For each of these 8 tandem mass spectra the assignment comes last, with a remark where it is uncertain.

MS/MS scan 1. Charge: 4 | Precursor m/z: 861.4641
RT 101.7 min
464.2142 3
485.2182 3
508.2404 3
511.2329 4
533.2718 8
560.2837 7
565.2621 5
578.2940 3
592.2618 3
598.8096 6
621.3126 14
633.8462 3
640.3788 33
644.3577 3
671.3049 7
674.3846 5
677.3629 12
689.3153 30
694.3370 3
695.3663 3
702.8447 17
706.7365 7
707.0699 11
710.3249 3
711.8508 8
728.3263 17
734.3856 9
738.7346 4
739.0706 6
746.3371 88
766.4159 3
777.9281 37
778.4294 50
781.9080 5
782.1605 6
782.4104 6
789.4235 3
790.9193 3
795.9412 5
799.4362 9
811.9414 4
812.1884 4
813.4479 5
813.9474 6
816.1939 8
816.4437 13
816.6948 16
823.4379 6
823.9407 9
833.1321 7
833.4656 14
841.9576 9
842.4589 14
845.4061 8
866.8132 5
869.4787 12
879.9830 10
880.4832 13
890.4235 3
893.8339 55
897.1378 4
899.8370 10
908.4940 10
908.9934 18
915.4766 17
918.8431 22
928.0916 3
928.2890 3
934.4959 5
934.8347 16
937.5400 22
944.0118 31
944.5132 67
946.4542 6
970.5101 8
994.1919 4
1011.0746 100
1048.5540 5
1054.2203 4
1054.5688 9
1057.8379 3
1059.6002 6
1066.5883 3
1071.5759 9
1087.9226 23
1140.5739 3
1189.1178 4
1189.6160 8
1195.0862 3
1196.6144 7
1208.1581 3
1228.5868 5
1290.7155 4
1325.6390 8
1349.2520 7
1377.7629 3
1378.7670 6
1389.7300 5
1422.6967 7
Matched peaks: 640.3788 [y6] | 777.9281 [y16²⁺] | 813.4479 [y17²⁺] | 841.9576 [y18²⁺] | 778.4294 [y16²⁺ M+1] | 813.9474 [y17²⁺ M+1] | 842.4589 [y18²⁺ M+1]
Peptide candidates:
* GAGGFPLPPLSPGGGAVAAALGAPPPPAGPGMLPSPALR via the M+2 peak: 60%

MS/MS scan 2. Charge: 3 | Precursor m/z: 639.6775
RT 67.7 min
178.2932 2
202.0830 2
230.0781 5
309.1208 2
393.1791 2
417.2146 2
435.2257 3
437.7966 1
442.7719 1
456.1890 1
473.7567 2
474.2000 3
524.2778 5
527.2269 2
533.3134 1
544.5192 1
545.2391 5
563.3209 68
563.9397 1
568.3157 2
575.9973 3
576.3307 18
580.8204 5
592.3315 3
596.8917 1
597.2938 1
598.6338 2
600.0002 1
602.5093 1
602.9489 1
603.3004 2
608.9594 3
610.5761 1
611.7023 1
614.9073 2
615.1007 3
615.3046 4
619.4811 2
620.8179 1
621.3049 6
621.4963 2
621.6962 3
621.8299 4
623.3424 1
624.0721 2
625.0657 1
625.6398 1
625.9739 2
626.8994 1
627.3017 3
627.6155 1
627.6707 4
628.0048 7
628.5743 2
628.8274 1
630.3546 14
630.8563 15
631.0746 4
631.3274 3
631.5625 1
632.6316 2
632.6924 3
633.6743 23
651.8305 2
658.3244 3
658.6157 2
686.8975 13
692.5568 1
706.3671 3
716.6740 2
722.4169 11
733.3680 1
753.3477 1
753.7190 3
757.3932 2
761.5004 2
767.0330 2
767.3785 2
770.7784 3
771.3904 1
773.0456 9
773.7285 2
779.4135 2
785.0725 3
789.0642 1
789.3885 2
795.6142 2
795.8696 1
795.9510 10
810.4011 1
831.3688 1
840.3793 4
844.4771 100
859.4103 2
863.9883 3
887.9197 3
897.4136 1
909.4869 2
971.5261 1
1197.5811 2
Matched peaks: 473.7567 [y7²⁺] | 524.2778 [y8²⁺] | 580.8204 [y9²⁺] | 630.3546 [y10²⁺] | 686.8975 [y11²⁺] | 722.4169 [y12²⁺] | 795.9510 [y13²⁺] | 844.4771 [y14²⁺] | 563.3209 [y14³⁺] | 592.3315 [y15³⁺] | 230.0781 [b3] | 474.2000 [b5] | 545.2391 [b6] | 658.3244 [b7] | 757.3932 [b8] | 971.5261 [b10] | 309.1208 [b4-H2O] | 456.1890 [b5-H2O] | 527.2269 [b6-H2O] | 202.0830 [a3] | 633.6743 [precursor-H2O³⁺] | 630.8563 [y10²⁺ M+1]
Peptide candidates:
* (fo)-GGSPFAIVITQQHQIHR: 80%
* GGS(fo)PFAIVITQQHQIHR: 5%
Source protein: Nuclear receptor coactivator 5 (Ncoa5, Q91W39)

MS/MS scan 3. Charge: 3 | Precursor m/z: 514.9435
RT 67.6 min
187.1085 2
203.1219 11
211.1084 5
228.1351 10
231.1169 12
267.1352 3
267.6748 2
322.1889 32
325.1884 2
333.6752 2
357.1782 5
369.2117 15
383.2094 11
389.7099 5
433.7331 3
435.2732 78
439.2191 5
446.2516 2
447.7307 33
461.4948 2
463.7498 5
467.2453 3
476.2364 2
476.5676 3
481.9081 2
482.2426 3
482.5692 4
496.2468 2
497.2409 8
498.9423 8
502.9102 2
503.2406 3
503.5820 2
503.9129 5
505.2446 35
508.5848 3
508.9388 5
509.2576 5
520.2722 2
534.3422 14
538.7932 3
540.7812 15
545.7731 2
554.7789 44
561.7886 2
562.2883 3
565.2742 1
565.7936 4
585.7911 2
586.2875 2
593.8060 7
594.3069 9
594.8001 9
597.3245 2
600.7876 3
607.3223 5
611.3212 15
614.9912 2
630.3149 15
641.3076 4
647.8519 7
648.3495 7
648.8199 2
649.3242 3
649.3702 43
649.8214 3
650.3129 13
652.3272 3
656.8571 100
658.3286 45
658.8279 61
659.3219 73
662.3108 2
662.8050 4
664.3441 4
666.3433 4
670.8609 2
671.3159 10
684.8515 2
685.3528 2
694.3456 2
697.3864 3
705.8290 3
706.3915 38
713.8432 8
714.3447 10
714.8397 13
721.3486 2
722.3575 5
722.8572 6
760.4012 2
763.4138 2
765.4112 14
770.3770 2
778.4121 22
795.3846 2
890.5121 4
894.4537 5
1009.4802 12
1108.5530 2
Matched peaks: 322.1889 [y2] | 435.2732 [y3] | 534.3422 [y4] | 267.6748 [y4²⁺] | 649.3702 [y5] | 325.1884 [y5²⁺] | 778.4121 [y6] | 389.7099 [y6²⁺] | 446.2516 [y7²⁺] | 538.7932 [y9²⁺] | 607.3223 [y10²⁺] | 656.8571 [y11²⁺] | 706.3915 [y12²⁺] | 231.1169 [b2] | 467.2453 [b4] | 652.3272 [b6] | 765.4112 [b7] | 383.2094 [b7²⁺] | 894.4537 [b8] | 447.7307 [b8²⁺] | 1009.4802 [b9] | 505.2446 [b9²⁺] | 1108.5530 [b10] | 554.7789 [b10²⁺] | 611.3212 [b11²⁺] | 684.8515 [b12²⁺] | 760.4012 [y6-H2O] | 647.8519 [y11-H2O²⁺] | 648.3495 [y11-NH3²⁺] | 697.3864 [y12-H2O²⁺] | 439.2191 [b8-NH3²⁺] | 545.7731 [b10-H2O²⁺] | 203.1219 [a2] | 508.9388 [precursor-H2O³⁺] | 685.3528 [b12²⁺ M+1]
Peptide candidates:
* MVVHQGLEDVLFR: 99%
Mods: none
Chemical formula: C69H111N19O19S
Calculated monoisotopic mass: 1541.8024 Da
Mass error: +4.0 ppm
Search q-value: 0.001
Source protein: Zinc finger and BTB domain containing 39 (Zbtb39, Q6PDK0)

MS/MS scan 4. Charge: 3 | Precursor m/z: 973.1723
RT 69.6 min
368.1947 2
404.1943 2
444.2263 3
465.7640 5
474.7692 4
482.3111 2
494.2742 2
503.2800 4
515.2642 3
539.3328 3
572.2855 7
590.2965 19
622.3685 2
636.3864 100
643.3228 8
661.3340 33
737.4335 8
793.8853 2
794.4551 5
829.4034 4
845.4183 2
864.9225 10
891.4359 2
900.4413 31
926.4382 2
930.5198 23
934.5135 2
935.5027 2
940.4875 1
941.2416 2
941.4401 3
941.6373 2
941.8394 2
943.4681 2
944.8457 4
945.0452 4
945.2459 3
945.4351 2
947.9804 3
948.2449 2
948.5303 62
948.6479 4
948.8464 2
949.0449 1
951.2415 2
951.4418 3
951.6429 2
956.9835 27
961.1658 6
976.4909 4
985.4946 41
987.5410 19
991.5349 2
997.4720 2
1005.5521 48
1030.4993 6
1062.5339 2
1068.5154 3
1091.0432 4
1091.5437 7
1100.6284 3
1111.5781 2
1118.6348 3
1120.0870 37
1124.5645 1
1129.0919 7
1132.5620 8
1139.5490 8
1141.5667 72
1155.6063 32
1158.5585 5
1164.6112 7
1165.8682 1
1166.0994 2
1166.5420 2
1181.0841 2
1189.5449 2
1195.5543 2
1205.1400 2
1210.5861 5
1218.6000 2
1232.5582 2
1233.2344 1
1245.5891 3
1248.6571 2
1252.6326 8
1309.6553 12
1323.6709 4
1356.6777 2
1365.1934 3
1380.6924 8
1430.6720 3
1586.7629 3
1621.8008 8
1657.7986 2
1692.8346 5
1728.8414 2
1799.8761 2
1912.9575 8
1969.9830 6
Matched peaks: 482.3111 [y4] | 539.3328 [y5] | 636.3864 [y6] | 737.4335 [y7] | 794.4551 [y8] | 948.5303 [y10] | 474.7692 [y10²⁺] | 1005.5521 [y11] | 503.2800 [y11²⁺] | 1118.6348 [y12] | 1129.0919 [y28²⁺] | 1164.6112 [y29²⁺] | 404.1943 [b4] | 590.2965 [b6] | 661.3340 [b7] | 845.4183 [b9] | 1030.4993 [b12] | 1158.5585 [b14] | 1245.5891 [b15] | 1430.6720 [b18] | 1586.7629 [b20] | 1657.7986 [b21] | 1728.8414 [b22] | 1799.8761 [b23] | 1912.9575 [b24] | 1969.9830 [b25] | 930.5198 [y10-H2O] | 465.7640 [y10-H2O²⁺] | 987.5410 [y11-H2O] | 494.2742 [y11-H2O²⁺] | 1100.6284 [y12-H2O] | 935.5027 [y23-H2O²⁺] | 1120.0870 [y28-H2O²⁺] | 1155.6063 [y29-H2O²⁺] | 1205.1400 [y30-H2O²⁺] | 1248.6571 [y31-H2O²⁺] | 572.2855 [b6-H2O] | 643.3228 [b7-H2O]
Peptide candidates:
* AGFQSVAPSGGAGASGGAGVAAALGPGGTPGPPVR(me): 85%
Mods: methylation on R35
Chemical formula: C126H201N39O41
Calculated monoisotopic mass: 2916.4842 Da
Mass error: +3.7 ppm
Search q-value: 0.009
Source protein: SWI/SNF-related matrix-associated actin-dependent regulator of chromatin subfamily D member 1 (Smarcd1, Q61466)

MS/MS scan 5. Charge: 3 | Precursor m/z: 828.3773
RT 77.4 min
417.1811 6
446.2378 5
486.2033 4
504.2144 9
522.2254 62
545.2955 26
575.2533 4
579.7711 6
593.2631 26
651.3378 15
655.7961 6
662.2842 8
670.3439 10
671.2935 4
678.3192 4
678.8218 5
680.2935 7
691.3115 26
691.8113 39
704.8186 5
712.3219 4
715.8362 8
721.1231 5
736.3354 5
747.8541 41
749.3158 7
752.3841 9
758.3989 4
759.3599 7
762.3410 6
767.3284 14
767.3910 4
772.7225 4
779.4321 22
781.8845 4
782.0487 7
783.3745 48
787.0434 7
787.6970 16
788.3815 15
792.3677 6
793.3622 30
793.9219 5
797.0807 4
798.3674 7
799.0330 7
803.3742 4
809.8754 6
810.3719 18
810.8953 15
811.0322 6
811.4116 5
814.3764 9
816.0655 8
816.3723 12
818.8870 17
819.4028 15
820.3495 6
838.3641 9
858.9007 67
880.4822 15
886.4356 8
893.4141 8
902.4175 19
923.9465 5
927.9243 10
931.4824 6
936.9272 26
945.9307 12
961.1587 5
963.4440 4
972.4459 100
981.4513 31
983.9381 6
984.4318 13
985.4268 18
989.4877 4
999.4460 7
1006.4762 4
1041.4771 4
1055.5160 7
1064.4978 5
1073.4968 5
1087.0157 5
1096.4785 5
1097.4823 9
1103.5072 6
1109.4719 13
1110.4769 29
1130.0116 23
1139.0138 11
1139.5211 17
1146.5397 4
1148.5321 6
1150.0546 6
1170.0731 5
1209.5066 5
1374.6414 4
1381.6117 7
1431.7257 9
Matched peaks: 522.2254 [y5] | 593.2631 [y6] | 680.2935 [y7] | 767.3284 [y8] | 838.3641 [y9] | 1110.4769 [y12] | 504.2144 [y5-H2O] | 575.2533 [y6-H2O] | 662.2842 [y7-H2O] | 749.3158 [y8-H2O] | 820.3495 [y9-H2O]
Peptide candidates:
* FPPPQELSQDSFGSQASSAPSMTS: 90%
Mods: none
Chemical formula: C106H159N27O40S
Calculated monoisotopic mass: 2482.0958 Da
Mass error: +5.7 ppm
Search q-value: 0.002
Source protein: AT-rich interactive domain-containing protein 1A (Arid1a, A2BH40)

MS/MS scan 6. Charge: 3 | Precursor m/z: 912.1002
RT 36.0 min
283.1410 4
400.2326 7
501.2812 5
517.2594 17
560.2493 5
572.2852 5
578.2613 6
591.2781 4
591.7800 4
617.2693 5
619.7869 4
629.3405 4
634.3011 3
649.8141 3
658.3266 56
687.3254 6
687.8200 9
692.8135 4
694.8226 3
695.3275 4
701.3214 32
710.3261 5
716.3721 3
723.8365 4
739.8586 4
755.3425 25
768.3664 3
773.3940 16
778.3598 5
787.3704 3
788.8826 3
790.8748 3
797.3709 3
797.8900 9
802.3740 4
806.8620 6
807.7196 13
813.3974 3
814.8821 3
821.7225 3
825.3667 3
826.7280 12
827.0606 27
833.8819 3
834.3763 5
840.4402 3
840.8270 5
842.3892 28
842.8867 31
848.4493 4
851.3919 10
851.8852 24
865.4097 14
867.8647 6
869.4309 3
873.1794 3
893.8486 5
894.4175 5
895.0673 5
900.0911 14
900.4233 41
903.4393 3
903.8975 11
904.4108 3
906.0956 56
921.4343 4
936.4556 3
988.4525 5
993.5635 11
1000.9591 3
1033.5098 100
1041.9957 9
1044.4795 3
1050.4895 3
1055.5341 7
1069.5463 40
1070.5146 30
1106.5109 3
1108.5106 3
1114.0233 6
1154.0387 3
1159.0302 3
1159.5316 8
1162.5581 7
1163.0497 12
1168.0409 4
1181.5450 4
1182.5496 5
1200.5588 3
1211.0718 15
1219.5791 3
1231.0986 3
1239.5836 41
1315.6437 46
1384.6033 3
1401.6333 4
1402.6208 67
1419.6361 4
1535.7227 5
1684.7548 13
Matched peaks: 400.2326 [y3] | 501.2812 [y4] | 629.3405 [y5] | 716.3721 [y6] | 773.3940 [y7] | 936.4556 [y8] | 1033.5098 [y9] | 517.2594 [y9²⁺] | 1315.6437 [y12] | 658.3266 [y12²⁺] | 739.8586 [y13²⁺] | 1535.7227 [y14] | 768.3664 [y14²⁺] | 865.4097 [y16²⁺] | 1041.9957 [y19²⁺] | 1070.5146 [y20²⁺] | 1114.0233 [y21²⁺] | 1162.5581 [y22²⁺] | 1211.0718 [y23²⁺] | 807.7196 [y23³⁺] | 1239.5836 [y24²⁺] | 826.7280 [y24³⁺] | 1419.6361 [b14] | 710.3261 [b14²⁺] | 787.3704 [b16²⁺] | 851.3919 [b17²⁺] | 1168.0409 [b23²⁺] | 572.2852 [y10-H2O²⁺] | 649.8141 [y12-NH3²⁺] | 1154.0387 [y22-NH3²⁺] | 578.2613 [b6-NH3] | 634.3011 [b7-H2O] | 988.4525 [b10-NH3] | 1181.5450 [b12-H2O] | 591.2781 [b12-H2O²⁺] | 619.7869 [b13-H2O²⁺] | 1401.6333 [b14-H2O] | 1402.6208 [b14-NH3] | 701.3214 [b14-H2O²⁺] | 778.3598 [b16-H2O²⁺] | 1684.7548 [b17-NH3] | 842.3892 [b17-H2O²⁺] | 842.8867 [b17-NH3²⁺] | 1000.9591 [b20-H2O²⁺] | 1108.5106 [b22-H2O²⁺] | 1159.0302 [b23-H2O²⁺] | 906.0956 [precursor-H2O³⁺] | 283.1410 [int. QGP] | 591.7800 [b12-H2O²⁺ M+1] | 827.0606 [y24³⁺ M+1] | 1159.5316 [b23-H2O²⁺ M+1] | 1163.0497 [y22²⁺ M+1] | 1182.5496 [b12-H2O M+1]
Peptide candidates:
* QQGPPSGPQQGHGYPGQPYGSQTPQR: 99%
Mods: none
Chemical formula: C117H172N38O39
Calculated monoisotopic mass: 2733.2644 Da
Mass error: +5.3 ppm
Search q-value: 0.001
Source protein: AT-rich interactive domain-containing protein 1A (Arid1a, A2BH40)

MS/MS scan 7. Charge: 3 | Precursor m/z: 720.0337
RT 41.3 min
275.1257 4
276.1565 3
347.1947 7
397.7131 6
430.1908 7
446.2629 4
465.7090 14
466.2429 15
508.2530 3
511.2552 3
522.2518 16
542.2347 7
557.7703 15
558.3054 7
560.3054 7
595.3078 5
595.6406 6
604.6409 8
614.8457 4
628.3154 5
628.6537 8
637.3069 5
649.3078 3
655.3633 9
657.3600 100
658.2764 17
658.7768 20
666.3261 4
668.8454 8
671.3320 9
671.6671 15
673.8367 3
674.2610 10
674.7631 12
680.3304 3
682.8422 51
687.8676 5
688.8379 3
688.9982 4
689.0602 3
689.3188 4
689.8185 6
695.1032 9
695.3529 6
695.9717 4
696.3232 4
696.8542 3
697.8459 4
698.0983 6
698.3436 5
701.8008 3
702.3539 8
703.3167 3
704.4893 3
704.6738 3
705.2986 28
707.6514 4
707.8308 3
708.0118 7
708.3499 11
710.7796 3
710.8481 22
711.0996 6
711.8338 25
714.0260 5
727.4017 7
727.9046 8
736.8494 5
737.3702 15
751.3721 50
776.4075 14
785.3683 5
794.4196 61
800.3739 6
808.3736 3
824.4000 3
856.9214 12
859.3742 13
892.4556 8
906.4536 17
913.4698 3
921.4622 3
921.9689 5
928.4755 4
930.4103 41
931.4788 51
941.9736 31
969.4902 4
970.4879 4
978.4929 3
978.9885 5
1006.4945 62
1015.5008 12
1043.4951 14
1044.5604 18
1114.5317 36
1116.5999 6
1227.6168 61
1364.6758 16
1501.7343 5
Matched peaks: 276.1565 [y2] | 347.1947 [y3] | 446.2629 [y4] | 560.3054 [y5] | 657.3600 [y6] | 794.4196 [y7] | 397.7131 [y7²⁺] | 931.4788 [y8] | 466.2429 [y8²⁺] | 1044.5604 [y9] | 558.3054 [y10²⁺] | 614.8457 [y11²⁺] | 727.4017 [y14²⁺] | 542.2347 [b4] | 705.2986 [b5] | 859.3742 [b7] | 430.1908 [b7²⁺] | 930.4103 [b8] | 465.7090 [b8²⁺] | 1043.4951 [b9] | 522.2518 [b9²⁺] | 1114.5317 [b10] | 557.7703 [b10²⁺] | 1227.6168 [b11] | 1364.6758 [b12] | 682.8422 [b12²⁺] | 1501.7343 [b13] | 751.3721 [b13²⁺] | 856.9214 [b15²⁺] | 906.4536 [b16²⁺] | 941.9736 [b17²⁺] | 1006.4945 [b18²⁺] | 776.4075 [y7-H2O] | 913.4698 [y8-H2O] | 978.4929 [y18-H2O²⁺] | 978.9885 [y18-NH3²⁺] | 673.8367 [b12-H2O²⁺] | 1015.5008 [a9] | 714.0260 [precursor-H2O³⁺] | 275.1257 [int. HH] | 511.2552 [int. PNVAE] | 727.9046 [y14²⁺ M+1]
Peptide candidates:
* (fo)-RDQNYPGAIAIHHPNVAEK: 35%

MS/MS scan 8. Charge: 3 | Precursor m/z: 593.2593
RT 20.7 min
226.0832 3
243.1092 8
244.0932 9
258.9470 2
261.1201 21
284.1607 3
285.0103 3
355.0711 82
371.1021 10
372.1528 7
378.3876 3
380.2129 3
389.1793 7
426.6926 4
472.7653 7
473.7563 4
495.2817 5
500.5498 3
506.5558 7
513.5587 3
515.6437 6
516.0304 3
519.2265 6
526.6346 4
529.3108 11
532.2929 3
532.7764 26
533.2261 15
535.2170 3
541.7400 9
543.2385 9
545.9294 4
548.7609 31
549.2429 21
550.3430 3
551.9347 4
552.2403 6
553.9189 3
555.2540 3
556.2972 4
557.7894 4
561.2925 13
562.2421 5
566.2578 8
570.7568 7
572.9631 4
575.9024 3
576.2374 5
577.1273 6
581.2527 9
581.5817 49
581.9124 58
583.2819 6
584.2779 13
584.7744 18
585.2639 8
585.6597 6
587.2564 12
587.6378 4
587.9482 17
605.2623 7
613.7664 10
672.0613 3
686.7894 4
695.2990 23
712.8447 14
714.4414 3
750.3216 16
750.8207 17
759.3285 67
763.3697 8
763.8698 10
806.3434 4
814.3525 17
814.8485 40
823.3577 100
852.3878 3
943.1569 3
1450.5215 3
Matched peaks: 261.1201 [y2] | 389.1793 [y3] | 552.2403 [y4] | 852.3878 [y8] | 555.2540 [b6] | 541.7400 [b11²⁺] | 613.7664 [b13²⁺] | 695.2990 [b14²⁺] | 759.3285 [b15²⁺] | 823.3577 [b16²⁺] | 243.1092 [y2-H2O] | 244.0932 [y2-NH3] | 372.1528 [y3-NH3] | 535.2170 [y4-NH3] | 533.2261 [b11-NH3²⁺] | 686.7894 [b14-NH3²⁺] | 750.3216 [b15-H2O²⁺] | 750.8207 [b15-NH3²⁺] | 814.3525 [b16-H2O²⁺] | 814.8485 [b16-NH3²⁺] | 587.2564 [precursor-H2O³⁺]
Peptide candidates:
* QPSGGQM(ox)HSGVGSYQQN: 85%
Mods: oxidation on M7
Chemical formula: C71H108N24O28S
Calculated monoisotopic mass: 1776.7486 Da
Mass error: +4.2 ppm
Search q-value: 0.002
Source protein: AT-rich interactive domain-containing protein 1A (Arid1a, A2BH40)

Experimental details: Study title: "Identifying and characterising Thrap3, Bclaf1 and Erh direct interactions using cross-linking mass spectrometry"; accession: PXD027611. Sample from Mus musculus. Conditions of this sample: strain: mouse embryonic stem cells; material: nuclear extract; treatment: DSSO cross-linking; extract: anti-ARID1A immunoprecipitation, high-pH reversed-phase fractionated. Proteins were digested with trypsin. Peptides were fragmented with CID and the spectra were recorded on Orbitrap Fusion Lumos.